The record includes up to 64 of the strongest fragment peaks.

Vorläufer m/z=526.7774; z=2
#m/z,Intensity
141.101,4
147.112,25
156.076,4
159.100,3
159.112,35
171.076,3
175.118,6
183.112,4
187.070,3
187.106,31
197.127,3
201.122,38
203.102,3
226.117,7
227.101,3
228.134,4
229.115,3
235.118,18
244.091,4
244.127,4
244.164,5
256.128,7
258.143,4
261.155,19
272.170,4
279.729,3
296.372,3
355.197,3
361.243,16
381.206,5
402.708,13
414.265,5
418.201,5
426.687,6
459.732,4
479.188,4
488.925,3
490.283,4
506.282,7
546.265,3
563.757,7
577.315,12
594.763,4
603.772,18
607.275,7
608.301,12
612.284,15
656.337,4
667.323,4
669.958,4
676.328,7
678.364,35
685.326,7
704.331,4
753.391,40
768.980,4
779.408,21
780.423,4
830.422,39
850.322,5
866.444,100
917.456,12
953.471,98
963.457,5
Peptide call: VSSTTSELTK
How sure: 0.99
Modifications: none
Elemental formula: C43H77N11O19
Calculated monoisotopic mass: 1051.5397 Da
Cleavages seen: 8 of 9
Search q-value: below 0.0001
Species: Homo sapiens
Fragment ions: 147.112 (y1 +K) | 361.243 (y3 +LT) | 490.283 (y4 +E) | 577.315 (y5 +S) | 678.364 (y6 +T) | 779.408 (y7 +T) | 866.444 (y8 +S) | 953.471 (y9 +S) | 187.106 (b2 +VS) | 381.206 (y7-H2O 2+) | 256.128 (b3-H2O) | 159.112 (a2) | 203.102 (internal TT)

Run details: This one is from Homo sapiens. Sample details: strain: HCT116; material: cells; treatment: doxorubicin and biotin; dose: doxorubicin 1 µM; biotin 50 µM; time: 24 h; medium: McCoy's 5A with dialyzed FBS; extract: streptavidin enrichment of biotinylated proteins. The enzyme used for digestion was trypsin. Spectra from Q Exactive. The peak lists were processed by MaxQuant, which moves fragments of known charge to their 1+ m/z.